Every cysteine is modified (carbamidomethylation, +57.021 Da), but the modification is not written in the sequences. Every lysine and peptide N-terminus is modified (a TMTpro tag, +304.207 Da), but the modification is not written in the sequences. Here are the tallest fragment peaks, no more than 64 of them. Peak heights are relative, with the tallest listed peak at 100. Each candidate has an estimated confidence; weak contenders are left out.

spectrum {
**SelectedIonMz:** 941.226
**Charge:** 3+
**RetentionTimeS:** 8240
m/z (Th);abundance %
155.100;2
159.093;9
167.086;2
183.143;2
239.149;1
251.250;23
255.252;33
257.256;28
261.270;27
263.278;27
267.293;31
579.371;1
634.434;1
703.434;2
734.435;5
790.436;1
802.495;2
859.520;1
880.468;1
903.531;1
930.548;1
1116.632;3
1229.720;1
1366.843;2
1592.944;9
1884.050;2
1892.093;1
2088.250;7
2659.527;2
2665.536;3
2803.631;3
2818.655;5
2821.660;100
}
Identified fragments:
159.093 → immonium W
703.434 → b4
734.435 → y4
802.495 → b5
930.548 → b6
1116.632 → b7
1229.720 → b8
1366.843 → y7
1592.944 → y9
1892.093 → y11
2088.250 → b13
2821.660 → parent
Best candidate: PSLTVQWLPEVTKPEGK [0.90]
Modified residues: only the fixed ones
Formula: C112[13C]21H216N24[15N]6O35
Calculated monoisotopic mass: 2820.6571 Da
Intensity explained: 42%
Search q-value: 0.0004
Observed mass: 2820.656 Da
Residues whose order the peaks leave open: P1-T4, P9-E10, V11-K13, P14-K17

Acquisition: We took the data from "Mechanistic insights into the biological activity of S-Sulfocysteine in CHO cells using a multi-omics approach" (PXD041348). This sample is of Cricetulus griseus origin. Sample conditions: run type: fraction series; strain: CHO-K1 GS; material: cells; extract: tryptic peptides, high pH reversed-phase fraction; fraction: fraction 4. The protease used was trypsin. Spectrometer: timsTOF Pro.